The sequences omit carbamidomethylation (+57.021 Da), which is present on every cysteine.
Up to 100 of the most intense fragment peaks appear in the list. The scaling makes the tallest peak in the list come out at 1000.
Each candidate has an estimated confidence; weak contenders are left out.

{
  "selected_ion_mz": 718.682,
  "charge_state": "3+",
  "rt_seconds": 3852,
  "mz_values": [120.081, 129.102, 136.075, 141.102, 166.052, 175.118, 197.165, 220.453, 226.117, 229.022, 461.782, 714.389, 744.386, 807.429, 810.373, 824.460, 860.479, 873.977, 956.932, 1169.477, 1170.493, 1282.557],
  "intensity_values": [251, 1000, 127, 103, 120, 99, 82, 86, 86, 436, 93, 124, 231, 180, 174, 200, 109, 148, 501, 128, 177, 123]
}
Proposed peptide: KISGAEGTKLDDEFLDMER (good)
Modifications: none
Formula: C91H148N24O34S
Cleavages seen: 6 of 18
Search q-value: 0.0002
Precursor neutral mass: 2153.024 Da
Residues the ladder does not order: K1-I2, S3-T8, D11-E13, F14-E18
Fragment annotation: 120.081 = imm(F) | 175.118 = y1 | 744.386 = b8 | 810.373 = y6 | 956.932 = y17++ | 1169.477 = y9 | 1282.557 = y10

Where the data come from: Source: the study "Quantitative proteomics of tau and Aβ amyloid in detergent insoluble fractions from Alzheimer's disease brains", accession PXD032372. The sample was taken from Homo sapiens. Recorded for this sample: material: frontal cortex; clinical group: Alzheimer's disease. Proteins were digested with Lys-N. Fragmentation by HCD; spectra measured on Orbitrap Eclipse.